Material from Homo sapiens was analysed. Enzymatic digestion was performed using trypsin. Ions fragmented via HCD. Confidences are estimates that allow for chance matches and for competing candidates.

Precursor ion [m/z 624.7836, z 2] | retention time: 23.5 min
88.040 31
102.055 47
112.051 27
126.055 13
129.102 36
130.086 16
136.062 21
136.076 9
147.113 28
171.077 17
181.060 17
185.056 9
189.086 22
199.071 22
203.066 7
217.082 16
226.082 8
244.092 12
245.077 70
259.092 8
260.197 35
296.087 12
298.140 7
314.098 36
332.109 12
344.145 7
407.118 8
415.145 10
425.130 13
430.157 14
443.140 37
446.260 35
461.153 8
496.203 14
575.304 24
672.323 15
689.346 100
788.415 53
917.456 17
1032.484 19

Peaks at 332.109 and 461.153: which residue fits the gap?
The peaks are 129.044 apart, matching glutamate (E) with residue mass 129.043.

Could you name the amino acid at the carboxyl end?
K, that is, lysine.

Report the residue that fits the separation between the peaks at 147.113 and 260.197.
The spacing comes out at 113.084. That corresponds to leucine or isoleucine (L/I), residue mass 113.084.

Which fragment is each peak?
147.113 (y(1)), 260.197 (y(2)), 446.260 (y(4)), 575.304 (y(5)), 689.346 (y(6)), 788.415 (y(7)), 917.456 (y(8)), 1032.484 (y(9)), 217.082 (b(2)), 332.109 (b(3)), 461.153 (b(4)), 129.102 (y(1)-H2O), 130.086 (y(1)-NH3), 672.323 (y(6)-NH3), 199.071 (b(2)-H2O), 314.098 (b(3)-H2O), 443.140 (b(4)-H2O), 102.055 (a(1)), 189.086 (a(2)), 185.056 (internal-SD-H2O), 203.066 (internal-SD), 226.082 (internal-NE-H2O), 244.092 (internal-NE), 245.077 (internal-DE), 344.145 (internal-DEV), 430.157 (internal-NEGE), 88.040 (immonium D)

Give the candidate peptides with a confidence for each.
ESDEVNEGELK (confidence 99%)

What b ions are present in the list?
b2, b3 and b4.

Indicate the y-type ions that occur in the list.
y1, y2, y4, y5, y6, y7, y8 and y9.

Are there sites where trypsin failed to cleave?
Missed sites: 0.